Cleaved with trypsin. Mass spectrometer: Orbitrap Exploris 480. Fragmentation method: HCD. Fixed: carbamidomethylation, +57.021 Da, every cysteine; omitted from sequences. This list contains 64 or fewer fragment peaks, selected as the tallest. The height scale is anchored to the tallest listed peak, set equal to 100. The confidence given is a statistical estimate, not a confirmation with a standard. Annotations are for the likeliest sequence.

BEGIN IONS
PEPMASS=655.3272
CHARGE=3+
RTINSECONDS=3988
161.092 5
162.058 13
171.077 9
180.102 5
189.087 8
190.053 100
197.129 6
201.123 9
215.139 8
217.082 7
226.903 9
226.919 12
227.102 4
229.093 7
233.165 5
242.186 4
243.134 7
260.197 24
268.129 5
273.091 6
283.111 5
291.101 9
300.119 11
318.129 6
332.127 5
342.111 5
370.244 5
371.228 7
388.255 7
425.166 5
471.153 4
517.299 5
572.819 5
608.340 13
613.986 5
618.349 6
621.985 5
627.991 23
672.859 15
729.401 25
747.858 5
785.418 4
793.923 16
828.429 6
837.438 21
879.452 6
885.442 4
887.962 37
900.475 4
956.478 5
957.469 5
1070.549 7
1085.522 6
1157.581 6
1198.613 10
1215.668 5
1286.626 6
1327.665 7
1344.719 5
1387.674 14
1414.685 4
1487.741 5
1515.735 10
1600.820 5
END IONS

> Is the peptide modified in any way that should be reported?
Yes. Modification list: acetylation on the N-terminus and oxidation on M1.

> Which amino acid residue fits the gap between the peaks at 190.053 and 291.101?
The gap comes to 101.048. The residue that fits is threonine (T), residue mass 101.048.

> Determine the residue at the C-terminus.
Lysine, symbol K.

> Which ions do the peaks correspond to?
260.20 → y2 +LK
388.26 → y3 +Q
517.30 → y4 +E
618.35 → y5 +T
572.82 → y9²⁺
1215.67 → y10 +A
608.34 → y10²⁺
1344.72 → y11 +E
672.86 → y11²⁺
729.40 → y12²⁺ +L
793.92 → y13²⁺ +E
837.44 → y14²⁺ +S
887.96 → y15²⁺ +T
190.05 → b1 +(+42.01)-M(+15.99)
291.10 → b2 +T
242.19 → y2-H2O
370.24 → y3-H2O
371.23 → y3-NH3
828.43 → y14-H2O²⁺
879.45 → y15-NH3²⁺
227.10 → b2-CH4SO
273.09 → b2-H2O
162.06 → a1
161.09 → internal-TS-CO
171.08 → internal-TS-H2O
189.09 → internal-TS
215.14 → internal-EL-CO
217.08 → internal-SE
243.13 → internal-EL
300.12 → internal-TSE-H2O
318.13 → internal-TSE

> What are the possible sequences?
(+42.01)-M(+15.99)TSELEALRQETEQLK (confident)